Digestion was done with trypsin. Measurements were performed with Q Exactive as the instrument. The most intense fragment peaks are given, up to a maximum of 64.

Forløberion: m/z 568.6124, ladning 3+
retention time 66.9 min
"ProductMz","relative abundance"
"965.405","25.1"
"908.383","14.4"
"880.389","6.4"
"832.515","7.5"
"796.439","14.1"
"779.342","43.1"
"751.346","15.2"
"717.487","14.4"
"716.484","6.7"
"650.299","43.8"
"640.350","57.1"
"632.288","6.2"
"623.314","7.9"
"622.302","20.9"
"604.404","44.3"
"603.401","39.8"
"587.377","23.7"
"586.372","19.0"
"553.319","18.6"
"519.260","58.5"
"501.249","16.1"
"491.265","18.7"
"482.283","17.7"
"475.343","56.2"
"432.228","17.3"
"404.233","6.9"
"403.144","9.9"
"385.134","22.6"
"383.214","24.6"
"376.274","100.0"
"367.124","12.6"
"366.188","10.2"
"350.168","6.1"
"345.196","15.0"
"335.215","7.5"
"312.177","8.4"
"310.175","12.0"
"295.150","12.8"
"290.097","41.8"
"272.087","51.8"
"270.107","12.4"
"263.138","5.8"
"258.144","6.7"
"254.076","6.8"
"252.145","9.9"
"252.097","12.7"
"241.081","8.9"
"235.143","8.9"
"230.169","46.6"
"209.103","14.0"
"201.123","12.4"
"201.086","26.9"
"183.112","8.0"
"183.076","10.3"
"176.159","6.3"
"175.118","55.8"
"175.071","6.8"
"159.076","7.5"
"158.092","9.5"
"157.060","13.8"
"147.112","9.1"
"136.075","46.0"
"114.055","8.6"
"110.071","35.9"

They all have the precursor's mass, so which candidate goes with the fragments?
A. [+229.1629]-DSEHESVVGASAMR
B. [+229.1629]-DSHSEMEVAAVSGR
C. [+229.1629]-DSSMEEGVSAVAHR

Chosen: C ([+229.1629]-DSSMEEGVSAVAHR).

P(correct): 0.99
Matched peaks: 519.260 (b(3)+) | 640.350 (y(6)+) | 175.118 (y(1)+) | 230.169 (cleaved tag) | 650.299 (b(4)+) | 779.342 (b(5)+) | 110.071 (imm H) | 965.405 (b(7)+) | 383.214 (y(3)+) | 622.302 (a(4)+) | 491.265 (a(3)+) | 553.319 (y(5)+) | 482.283 (y(4)+) | 432.228 (b(2)+) | 501.249 (b(3)-H2O+) | 751.346 (a(5)+) | 345.196 (b(1)+) | 908.383 (b(6)+) | 796.439 (y(8)+) | 295.150 (y(2)-NH3+) | 366.188 (y(3)-NH3+) | 158.092 (y(1)-NH3+) | 312.177 (y(2)+) | 404.233 (a(2)+) | 258.144 (int. VSA) | 880.389 (a(6)+) | 632.288 (b(4)-H2O+)